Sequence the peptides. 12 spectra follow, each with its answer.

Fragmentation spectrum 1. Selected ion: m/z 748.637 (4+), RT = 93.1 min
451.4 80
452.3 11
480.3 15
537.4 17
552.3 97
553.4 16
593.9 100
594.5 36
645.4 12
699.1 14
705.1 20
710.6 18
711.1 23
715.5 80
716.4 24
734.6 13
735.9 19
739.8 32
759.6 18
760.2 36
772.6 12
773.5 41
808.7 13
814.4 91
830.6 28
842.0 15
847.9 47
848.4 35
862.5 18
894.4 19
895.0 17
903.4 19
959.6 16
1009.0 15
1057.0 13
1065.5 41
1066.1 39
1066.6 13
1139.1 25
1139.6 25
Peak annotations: y1 451.4, y2 552.3, y3 715.5, y4 862.5, y12(2+) 903.4, b3 645.4, b4 773.5, b5 959.6, b10(2+) 772.6, b14(2+) 1009.0, b15(2+) 1065.5, b16(2+) 1139.1, y1 13C 452.3, y2 13C 553.4, y3 13C 716.4
Candidate: (tmtpro)-IVQQWNLQDNDDDQLFYTK(tmtpro), 0.90

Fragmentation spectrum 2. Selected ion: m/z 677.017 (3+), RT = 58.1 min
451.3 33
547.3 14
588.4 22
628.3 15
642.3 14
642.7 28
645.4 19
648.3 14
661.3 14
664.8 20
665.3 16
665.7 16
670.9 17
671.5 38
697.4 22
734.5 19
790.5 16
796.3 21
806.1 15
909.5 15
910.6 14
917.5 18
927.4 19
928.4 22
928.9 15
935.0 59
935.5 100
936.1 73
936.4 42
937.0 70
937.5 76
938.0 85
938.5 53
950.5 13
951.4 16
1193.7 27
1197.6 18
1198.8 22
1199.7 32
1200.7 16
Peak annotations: y6 790.5, b3 697.4, b4 796.3, b5 909.5, b13(2+) 928.4
Candidate: (tmtpro)-YTQVLWSGSEDQRR, 0.90

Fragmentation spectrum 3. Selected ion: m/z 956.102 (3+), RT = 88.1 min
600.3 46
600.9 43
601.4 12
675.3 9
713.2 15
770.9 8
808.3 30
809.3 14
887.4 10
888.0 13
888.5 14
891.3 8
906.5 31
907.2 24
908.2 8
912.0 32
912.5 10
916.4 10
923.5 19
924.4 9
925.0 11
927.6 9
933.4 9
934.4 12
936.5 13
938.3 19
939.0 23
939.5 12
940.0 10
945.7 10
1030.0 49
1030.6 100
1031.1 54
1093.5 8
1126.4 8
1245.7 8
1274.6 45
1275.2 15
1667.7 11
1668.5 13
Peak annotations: y6 808.3, y7 907.2, y9 1093.5, y14 1667.7, b8(2+) 600.3, b10(2+) 713.2, b11(2+) 770.9, b13(2+) 887.4, b16(2+) 1030.0, y5-H2O 675.3, y6 13C 809.3, y7 13C 908.2, y14 13C 1668.5
Candidate: (tmtpro)-LGNREDPLPQDSFEGVDEDEWD, 0.90

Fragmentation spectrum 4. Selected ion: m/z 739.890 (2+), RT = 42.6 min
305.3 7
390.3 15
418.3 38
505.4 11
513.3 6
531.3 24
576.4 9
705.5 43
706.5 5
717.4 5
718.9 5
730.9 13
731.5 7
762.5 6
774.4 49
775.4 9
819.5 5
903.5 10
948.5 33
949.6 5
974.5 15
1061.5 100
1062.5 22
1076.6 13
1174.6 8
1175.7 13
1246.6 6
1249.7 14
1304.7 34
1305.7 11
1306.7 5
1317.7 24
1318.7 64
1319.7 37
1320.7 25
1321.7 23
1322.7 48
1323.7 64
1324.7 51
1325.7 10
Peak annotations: y4 531.3, y6 717.4, y7 774.4, y8 903.5, y9 974.5, y10 1061.5, b1 418.3, b2 505.4, b3 576.4, b4 705.5, b5 762.5, b6 819.5, b7 948.5, b8 1076.6, b9 1175.7, b10 1304.7, y4-H2O 513.3, a1 390.3, prec-H2O(2+) 730.9, b4 13C 706.5, y7 13C 775.4, b7 13C 949.6, y10 13C 1062.5, b10 13C 1305.7
Candidate: (tmtpro)-ISAEGGEQVER, 0.99

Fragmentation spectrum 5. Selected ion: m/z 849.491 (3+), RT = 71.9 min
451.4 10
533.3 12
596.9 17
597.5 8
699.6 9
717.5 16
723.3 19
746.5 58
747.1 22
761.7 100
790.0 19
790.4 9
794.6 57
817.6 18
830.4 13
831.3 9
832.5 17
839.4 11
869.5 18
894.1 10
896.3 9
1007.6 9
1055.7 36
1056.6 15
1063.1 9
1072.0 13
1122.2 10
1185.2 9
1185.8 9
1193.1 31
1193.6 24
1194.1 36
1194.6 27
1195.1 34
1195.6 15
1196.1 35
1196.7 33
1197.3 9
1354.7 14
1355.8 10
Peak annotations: y5 869.5, y7 1055.7, y10 1354.7, y11(2+) 894.1, y13(2+) 1007.6, y14(2+) 1072.0, b2 533.3, b5(2+) 596.9, b8(2+) 746.5, b9(2+) 790.0, b10(2+) 839.4, b12(3+) 723.3, b13(3+) 761.7, b14(3+) 794.6, y14-H2O(2+) 1063.1, y7 13C 1056.6, y10 13C 1355.8
Candidate: (tmtpro)-VELNK(tmtpro)PSDSVGK(tmtpro)DVF, 0.99

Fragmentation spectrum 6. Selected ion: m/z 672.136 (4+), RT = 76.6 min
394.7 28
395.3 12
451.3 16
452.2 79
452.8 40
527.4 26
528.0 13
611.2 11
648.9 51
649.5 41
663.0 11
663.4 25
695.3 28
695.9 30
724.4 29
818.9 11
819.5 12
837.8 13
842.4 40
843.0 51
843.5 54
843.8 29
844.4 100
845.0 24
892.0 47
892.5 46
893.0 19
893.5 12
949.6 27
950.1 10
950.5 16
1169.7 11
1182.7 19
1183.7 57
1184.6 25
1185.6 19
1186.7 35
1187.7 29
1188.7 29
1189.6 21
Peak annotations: y1 451.3, y6(2+) 648.9, y10(2+) 892.0, y11(2+) 949.6, b4(2+) 394.7, b5(2+) 452.2, b9(2+) 695.3
Candidate: (tmtpro)-RIVDDWANDGWGLK(tmtpro)K(tmtpro), 0.90

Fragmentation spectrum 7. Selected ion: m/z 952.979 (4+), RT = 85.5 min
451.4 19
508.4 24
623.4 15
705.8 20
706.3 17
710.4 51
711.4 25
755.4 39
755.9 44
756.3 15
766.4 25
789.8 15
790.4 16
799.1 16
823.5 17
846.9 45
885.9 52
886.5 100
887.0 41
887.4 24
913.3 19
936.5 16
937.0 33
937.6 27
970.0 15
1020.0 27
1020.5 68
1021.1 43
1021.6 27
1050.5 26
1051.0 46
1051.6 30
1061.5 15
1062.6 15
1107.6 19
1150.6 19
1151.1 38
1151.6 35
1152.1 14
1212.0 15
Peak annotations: y1 451.4, y2 508.4, y3 623.4, y4 710.4, y5 823.5, y15(2+) 886.5, y16(2+) 936.5, y18(2+) 1051.0, b4 766.4, b12(2+) 799.1, b15(2+) 970.0, b16(2+) 1020.0, b19-H2O(2+) 1151.6, y20(2+) or b8-NH3 1150.6, y4 13C 711.4
Candidate: (tmtpro)-TC(cam)SLSGEQQDVSIDLTPLAQSGGSSYISDGK(tmtpro), 0.90

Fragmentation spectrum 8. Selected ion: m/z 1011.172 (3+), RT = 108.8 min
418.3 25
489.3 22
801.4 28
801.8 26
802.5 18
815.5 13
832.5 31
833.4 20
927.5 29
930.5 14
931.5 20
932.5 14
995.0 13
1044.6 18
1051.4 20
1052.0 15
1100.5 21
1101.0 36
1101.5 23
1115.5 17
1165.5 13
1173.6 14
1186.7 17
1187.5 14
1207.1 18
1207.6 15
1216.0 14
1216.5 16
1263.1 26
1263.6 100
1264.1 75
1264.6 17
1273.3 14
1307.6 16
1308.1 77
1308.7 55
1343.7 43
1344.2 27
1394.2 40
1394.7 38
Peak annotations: y4 418.3, y5 489.3, y8 832.5, y9 931.5, y10 1044.6, y11 1173.6, b5 927.5, b7 1115.5, b8 1186.7, b12(2+) 801.4, b17(2+) 1051.4, b18(2+) 1100.5, b19(2+) 1165.5, b20(2+) 1216.0, b22(2+) 1308.1, b23(2+) 1343.7, b24(2+) 1394.2, y8-NH3 815.5, b21-H2O(2+) 1263.1, y8 13C 833.4, y9 13C 932.5, b8 13C 1187.5
Candidate: (tmtpro)-SC(cam)LYVGMASDNVDAAELVETIAATAR, 0.90

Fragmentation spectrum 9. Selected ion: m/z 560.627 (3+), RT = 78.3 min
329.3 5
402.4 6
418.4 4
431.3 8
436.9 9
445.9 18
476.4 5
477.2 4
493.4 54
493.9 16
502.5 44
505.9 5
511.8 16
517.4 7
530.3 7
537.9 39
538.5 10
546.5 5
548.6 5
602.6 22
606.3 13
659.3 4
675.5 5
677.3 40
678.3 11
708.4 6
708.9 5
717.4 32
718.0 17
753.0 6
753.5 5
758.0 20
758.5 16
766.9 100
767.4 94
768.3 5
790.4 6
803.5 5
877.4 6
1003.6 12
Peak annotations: y5 606.3, y6 677.3, y7 790.4, y8 877.4, b1 418.4, b2 517.4, b4 675.5, b5 803.5, b6(2+) 445.9, b7 1003.6, b7(2+) 502.5, b8(2+) 537.9, b9(2+) 602.6, b11(2+) 717.4, b12(2+) 766.9, y6-H2O 659.3, b6-H2O(2+) 436.9, b7-H2O(2+) 493.4, b11-H2O(2+) 708.4, b12-H2O(2+) 758.0, y6 13C 678.3
Candidate: (tmtpro)-IVSAQSLAEDDVE, 0.90

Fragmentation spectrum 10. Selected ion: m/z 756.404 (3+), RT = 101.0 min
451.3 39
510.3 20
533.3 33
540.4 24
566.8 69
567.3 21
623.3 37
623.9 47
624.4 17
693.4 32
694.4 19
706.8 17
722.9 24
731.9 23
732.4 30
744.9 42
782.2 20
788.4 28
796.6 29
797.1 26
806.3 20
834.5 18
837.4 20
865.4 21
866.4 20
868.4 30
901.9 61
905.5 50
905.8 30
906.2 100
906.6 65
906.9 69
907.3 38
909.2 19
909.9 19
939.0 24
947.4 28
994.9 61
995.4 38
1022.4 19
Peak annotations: y5 533.3, y6 693.4, y7 806.3, y9 1022.4, b5 865.4, b9(2+) 623.9, b11(2+) 731.9, b13(2+) 868.4, b15(2+) 947.4, y7-H2O or b12(2+) 788.4, y6 13C 694.4
Candidate: (tmtpro)-AFLDNPGILSELC(cam)GTLSR, 0.90

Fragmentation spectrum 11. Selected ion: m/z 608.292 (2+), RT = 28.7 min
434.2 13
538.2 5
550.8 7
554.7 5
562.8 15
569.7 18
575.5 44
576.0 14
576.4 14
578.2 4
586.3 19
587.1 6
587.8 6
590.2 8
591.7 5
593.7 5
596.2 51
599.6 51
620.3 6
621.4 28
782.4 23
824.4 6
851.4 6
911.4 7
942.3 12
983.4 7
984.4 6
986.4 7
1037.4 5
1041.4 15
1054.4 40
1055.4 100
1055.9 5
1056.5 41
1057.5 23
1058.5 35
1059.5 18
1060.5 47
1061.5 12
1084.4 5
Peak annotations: y3 434.2, y6 824.4, b4 782.4, b5 942.3, b6 1041.4, prec-H2O(2+) 599.6
Candidate: (tmtpro)-SC(cam)TEC(cam)VR, 0.90

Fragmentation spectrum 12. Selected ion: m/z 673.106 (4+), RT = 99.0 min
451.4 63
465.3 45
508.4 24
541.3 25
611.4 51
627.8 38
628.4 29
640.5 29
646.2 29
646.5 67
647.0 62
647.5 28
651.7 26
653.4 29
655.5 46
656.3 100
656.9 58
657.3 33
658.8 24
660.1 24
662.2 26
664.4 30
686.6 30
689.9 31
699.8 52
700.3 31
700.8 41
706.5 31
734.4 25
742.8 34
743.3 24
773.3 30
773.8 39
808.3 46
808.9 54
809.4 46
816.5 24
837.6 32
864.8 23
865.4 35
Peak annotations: y1 451.4, y2 611.4, y9(2+) 656.3, y10(2+) 699.8, y11(2+) 773.8, y12(2+) 837.6, b5 816.5, b9(2+) 646.5, b10(2+) 689.9
Candidate: (tmtpro)-LGDLLISQFSGPSAEQMC(cam)K(tmtpro), 0.99

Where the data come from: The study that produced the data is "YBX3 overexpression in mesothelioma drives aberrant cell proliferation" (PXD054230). Sample: Homo sapiens. Sample conditions: material: cultured cells; mixed conditions: mesothelioma patient-derived cell lines 7T, 8T, 13T and healthy primary control cells. Digested with trypsin. Fragment spectra were generated by CID and measured on Orbitrap Fusion Lumos. Fragment m/z values are accurate only to about 0.5.